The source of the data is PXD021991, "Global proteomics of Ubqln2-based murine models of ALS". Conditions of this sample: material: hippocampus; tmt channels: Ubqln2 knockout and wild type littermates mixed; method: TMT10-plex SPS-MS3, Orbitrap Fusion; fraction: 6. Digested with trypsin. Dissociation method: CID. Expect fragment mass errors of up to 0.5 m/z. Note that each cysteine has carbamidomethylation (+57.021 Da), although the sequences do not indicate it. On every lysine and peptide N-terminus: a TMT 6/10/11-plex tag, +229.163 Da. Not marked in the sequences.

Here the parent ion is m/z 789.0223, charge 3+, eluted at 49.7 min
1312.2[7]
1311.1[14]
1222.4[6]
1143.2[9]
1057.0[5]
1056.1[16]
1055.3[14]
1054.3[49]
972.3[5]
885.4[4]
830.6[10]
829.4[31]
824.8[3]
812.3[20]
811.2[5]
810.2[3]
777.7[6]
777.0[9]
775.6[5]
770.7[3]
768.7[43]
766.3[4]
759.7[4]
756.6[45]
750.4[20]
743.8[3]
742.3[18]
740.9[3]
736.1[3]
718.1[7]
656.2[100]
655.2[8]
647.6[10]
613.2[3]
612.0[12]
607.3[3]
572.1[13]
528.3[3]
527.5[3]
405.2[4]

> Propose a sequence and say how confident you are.
LAAGAESPQPASGNS[+79.9663]PSEDDR (0.98)

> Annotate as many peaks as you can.
718.1 [y6]; 1056.1 [y9]; 1143.2 [y10]; 572.1 [y10++]; 1311.1 [y12]; 656.2 [y12++]; 768.7 [y14++]; 812.3 [y15++]; 613.2 [b5]; 742.3 [b6]; 829.4 [b7]; 1054.3 [b9]; 1222.4 [b11]; 612.0 [b11++]; 655.2 [b12++]; 740.9 [b14++]; 607.3 [y12-H3PO4++]; 759.7 [y14-H2O++]; 811.2 [b7-H2O]; 647.6 [y12-NH3++ or y12-H2O++]; 756.6 [p-H3PO4+++]; 1055.3 [b9 isotope]; 1057.0 [y9 isotope]; 1312.2 [y12 isotope]